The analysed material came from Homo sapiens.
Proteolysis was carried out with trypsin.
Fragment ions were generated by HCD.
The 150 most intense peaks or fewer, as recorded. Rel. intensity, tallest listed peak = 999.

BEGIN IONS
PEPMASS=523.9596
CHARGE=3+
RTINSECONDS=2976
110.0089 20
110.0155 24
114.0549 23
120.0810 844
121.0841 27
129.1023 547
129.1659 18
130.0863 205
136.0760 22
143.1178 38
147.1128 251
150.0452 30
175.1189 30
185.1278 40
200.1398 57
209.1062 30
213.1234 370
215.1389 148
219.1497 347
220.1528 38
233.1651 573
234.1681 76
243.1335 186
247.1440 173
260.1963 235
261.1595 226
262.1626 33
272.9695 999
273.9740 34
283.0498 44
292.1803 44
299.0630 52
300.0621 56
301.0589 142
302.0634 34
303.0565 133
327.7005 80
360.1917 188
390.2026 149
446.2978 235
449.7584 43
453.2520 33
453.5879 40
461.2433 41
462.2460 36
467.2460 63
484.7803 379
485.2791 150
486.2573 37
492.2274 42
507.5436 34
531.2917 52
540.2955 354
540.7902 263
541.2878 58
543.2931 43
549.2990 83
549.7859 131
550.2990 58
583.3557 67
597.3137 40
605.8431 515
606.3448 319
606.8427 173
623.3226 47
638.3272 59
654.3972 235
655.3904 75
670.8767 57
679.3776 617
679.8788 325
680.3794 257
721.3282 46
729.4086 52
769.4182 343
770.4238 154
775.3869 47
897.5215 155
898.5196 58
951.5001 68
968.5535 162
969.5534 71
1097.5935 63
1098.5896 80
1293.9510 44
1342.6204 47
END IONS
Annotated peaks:
y1 +K: 147.1128
y2 +L: 260.1963
y4 +SV: 446.2978
y5 +H: 583.3557
y5++: 292.1803
y6 +A: 654.3972
y6++: 327.7005
y7 +D: 769.4182
y8 +K: 897.5215
y9 +A: 968.5535
y9++: 484.7803
y10 +E: 1097.5935
y10++: 549.2990
y11++ +L: 605.8431
y12++ +F: 679.3776
y12+++: 453.2520
b1 +(ac)-A: 114.0549
b2 +V: 213.1234
b3 +F: 360.1917
y1-H2O: 129.1023
y1-NH3: 130.0863
y4-NH3++: 215.1389
y10-H2O++: 540.2955
y10-NH3++: 540.7902
a2: 185.1278
int AK: 200.1398
int VF-CO: 219.1497
int FL-CO: 233.1651
int LE: 243.1335
int VF: 247.1440
int FL: 261.1595
int FLE: 390.2026
imm(F): 120.0810
imm(F) iso1: 121.0841
int VF-CO iso1: 220.1528
int FL-CO iso1: 234.1681
int FL iso1: 262.1626
y12+++ iso1: 453.5879
y9++ iso1: 485.2791
y10-NH3++ iso1: 541.2878
y11++ iso1: 606.3448
y11++ iso2: 606.8427
y12++ iso1: 679.8788
y12++ iso2: 680.3794
y7 iso1: 770.4238
y8 iso1: 898.5196
y9 iso1: 969.5534
y10 iso1: 1098.5896
Peptide candidates:
1. (ac)-AVFLEAKDAHSVLK (confidence 99%)
Mods: acetylation on the N-terminus | Calculated mass: 1568.8562 Da | Precursor mass error: +0.5 ppm | Bond coverage: 12 of 13 | Protein: Transmembrane gamma-carboxyglutamic acid protein 3 (PRRG3, Q9BZD7) | Precursor neutral mass: 1568.857 Da